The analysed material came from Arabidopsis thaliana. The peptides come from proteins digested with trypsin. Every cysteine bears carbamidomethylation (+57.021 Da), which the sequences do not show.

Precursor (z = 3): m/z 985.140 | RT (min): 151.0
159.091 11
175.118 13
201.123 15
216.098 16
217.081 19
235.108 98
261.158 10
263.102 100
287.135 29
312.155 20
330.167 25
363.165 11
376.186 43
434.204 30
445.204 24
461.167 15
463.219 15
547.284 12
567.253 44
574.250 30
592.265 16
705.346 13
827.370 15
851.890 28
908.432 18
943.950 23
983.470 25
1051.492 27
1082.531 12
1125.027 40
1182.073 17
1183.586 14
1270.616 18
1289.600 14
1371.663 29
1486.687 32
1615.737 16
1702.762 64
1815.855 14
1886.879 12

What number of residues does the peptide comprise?
The peptide is 27 residues long.

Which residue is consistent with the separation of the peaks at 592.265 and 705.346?
A difference of 113.081 is observed; it matches leucine or isoleucine (L/I), residue mass 113.084.

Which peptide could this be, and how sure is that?
1) DFLSEIFSQAISEDTSTVRPYPHDGAA [probable]

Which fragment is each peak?
ion	m/z
b2+	263.102
a2+	235.108
y16+	1702.762
y6+	567.253
b3+	376.186
y21++	1125.027
y14+	1486.687
b5-H2O+	574.250
internal FSQA	434.204
y13+	1371.663
internal SQA	287.135
y16++	851.890
y20++	1051.492
internal LSE	330.167
y9+	983.470
b4-H2O+	445.204
y18++	943.950
internal LSE-H2O	312.155
internal SE	217.081
y12+	1270.616
y17++	908.432
b5+	592.265
y15+	1615.737
internal SQ	216.098
y8+	827.370
internal LS	201.123
b4+	463.219
y24++	1289.600
y17+	1815.855
y11+	1183.586
b6+	705.346
y10+	1082.531
y18+	1886.879
internal FSQ	363.165
internal FL	261.158

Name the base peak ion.
At m/z 263.102: b2+, corresponding to the first 2 residues (DF), charge 1+.

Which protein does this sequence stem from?
RAF-like serine/threonine-protein kinase 20 (RAF20, Q9SAJ2), residues 783 to 809; the same sequence is also encoded elsewhere (other genes: 3).

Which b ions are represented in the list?
b2, b3, b4, b5 and b6.

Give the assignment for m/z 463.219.
At m/z 463.219 the ion is b4+, which denotes the first 4 residues (DFLS), charge 1+.